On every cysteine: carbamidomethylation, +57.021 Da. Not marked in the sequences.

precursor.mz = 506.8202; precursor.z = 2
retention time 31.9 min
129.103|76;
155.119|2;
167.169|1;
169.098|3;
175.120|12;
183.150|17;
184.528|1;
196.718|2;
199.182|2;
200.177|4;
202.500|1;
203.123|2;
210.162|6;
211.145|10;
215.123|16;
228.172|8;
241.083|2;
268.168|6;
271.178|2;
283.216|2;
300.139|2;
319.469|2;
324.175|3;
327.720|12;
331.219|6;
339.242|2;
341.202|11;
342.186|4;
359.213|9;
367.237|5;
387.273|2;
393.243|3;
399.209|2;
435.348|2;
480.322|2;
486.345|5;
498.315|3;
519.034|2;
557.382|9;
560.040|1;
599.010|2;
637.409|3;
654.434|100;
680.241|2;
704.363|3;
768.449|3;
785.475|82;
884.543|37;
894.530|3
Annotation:
175.120: y1
387.273: y3
486.345: y4
557.382: y5
654.434: y6
327.720: y6++
785.475: y7
393.243: y7++
884.543: y8
228.172: b2
359.213: b3
271.178: y2-NH3
637.409: y6-NH3
768.449: y7-NH3
210.162: b2-H2O
211.145: b2-NH3
341.202: b3-H2O
342.186: b3-NH3
200.177: a2
331.219: a3
498.315: parent-NH3++
169.098: internal PA
268.168: internal PAV
300.139: internal MPA
367.237: internal PAVV
399.209: internal VMPA
480.322: internal PAVVI
Match: KVMPAVVIR
Confidence: near certain
Elemental formula: C46H85N13O10S | Error: -0.5 ppm | Share of listed intensity explained: 71% | Source protein: Large ribosomal subunit protein uL14 (LOC113504069, A0A7E5WNQ1) | Residues: 75-83 | Stretches of unproven order: V7-I8

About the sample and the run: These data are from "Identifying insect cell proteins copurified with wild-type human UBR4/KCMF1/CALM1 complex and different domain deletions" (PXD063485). Organism: Trichoplusia ni. Recorded for this sample: strain: High Five cells; material: purified recombinant human UBR4/KCMF1/CALM1 complex with copurified insect proteins; extract: HisTrap affinity and size-exclusion purification. Digestion of the proteins employed trypsin. Fragmentation by HCD; spectra measured on Orbitrap Exploris 480.